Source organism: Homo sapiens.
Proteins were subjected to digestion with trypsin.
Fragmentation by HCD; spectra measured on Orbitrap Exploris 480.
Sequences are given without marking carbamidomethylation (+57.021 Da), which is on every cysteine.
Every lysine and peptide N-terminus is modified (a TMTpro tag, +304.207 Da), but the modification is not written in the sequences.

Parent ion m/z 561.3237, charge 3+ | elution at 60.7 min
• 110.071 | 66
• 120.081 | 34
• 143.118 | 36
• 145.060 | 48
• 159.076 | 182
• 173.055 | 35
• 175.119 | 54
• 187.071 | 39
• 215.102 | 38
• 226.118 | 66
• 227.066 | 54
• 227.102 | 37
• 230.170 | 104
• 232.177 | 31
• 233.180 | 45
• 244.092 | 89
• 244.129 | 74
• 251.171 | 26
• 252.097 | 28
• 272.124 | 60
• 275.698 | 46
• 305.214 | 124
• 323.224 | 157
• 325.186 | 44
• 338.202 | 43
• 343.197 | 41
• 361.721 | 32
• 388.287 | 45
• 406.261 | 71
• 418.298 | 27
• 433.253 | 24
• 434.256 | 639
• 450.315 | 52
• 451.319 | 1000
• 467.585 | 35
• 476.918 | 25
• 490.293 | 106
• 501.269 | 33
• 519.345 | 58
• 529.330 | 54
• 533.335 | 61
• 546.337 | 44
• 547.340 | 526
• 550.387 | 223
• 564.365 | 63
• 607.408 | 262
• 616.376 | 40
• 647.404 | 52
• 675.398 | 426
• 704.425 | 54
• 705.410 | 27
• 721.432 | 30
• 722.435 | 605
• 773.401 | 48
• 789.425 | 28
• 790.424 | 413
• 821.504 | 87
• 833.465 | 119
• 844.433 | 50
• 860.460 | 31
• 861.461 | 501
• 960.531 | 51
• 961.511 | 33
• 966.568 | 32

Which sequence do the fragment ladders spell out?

The precursor ion (m/z 561.3237, charge 3+) has a neutral mass of 1680.949 Da.

Take water plus a proton (19.018) as the start and read the y series from the C-terminus:
y1 451.319: +432.301 = K(+304.21)
y2 550.387: +99.068 = V
y3 607.408: +57.021 = G
y4 722.435: +115.027 = possibly D
y5 821.504: +99.069 = V
Step from the final y ion to the whole peptide (MH+): 860.45 = residues not identified by this step

Reading the b ions from the N-terminus, with a proton (1.007) as the start:
b1 434.256: +433.249 = E with the terminal +304.21
b2 547.340: +113.084 = L/I
b3 675.398: +128.058 = Q
b4 790.424: +115.026 = possibly D
b5 861.461: +71.037 = A
b6 960.531: +99.070 = V

Together the steps give ELQ[115.026 Da]AV[115.027 Da]GVK, with each open stretch written as its mass. L stands for leucine or isoleucine, which have the same mass.

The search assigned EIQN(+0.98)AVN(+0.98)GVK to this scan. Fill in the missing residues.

N(+0.98) weighs 115.027, for the gap of 115.026.
N(+0.98) weighs 115.027, for the gap of 115.027.
The peptide's calculated mass is 1680.954 Da.

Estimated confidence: near certain, 99%
Peak labels:
145.060: internal N(+0.98)G-CO
159.076: internal N(+0.98)A-CO
173.055: internal N(+0.98)G
187.071: internal N(+0.98)A
215.102: internal VN(+0.98)
244.092: internal QN(+0.98)
272.124: internal VN(+0.98)G
275.698: y(2)++
305.214: tag ion
361.721: y(4)++
406.261: a(1)
434.256: b(1)
451.319: y(1)
519.345: a(2)
529.330: b(2)-H2O
547.340: b(2)
550.387: y(2)
607.408: y(3)
647.404: a(3)
675.398: b(3)
704.425: y(4)-H2O
705.410: y(4)-NH3
722.435: y(4)
773.401: b(4)-NH3
790.424: b(4)
821.504: y(5)
833.465: a(5)
844.433: b(5)-NH3
861.461: b(5)
960.531: b(6)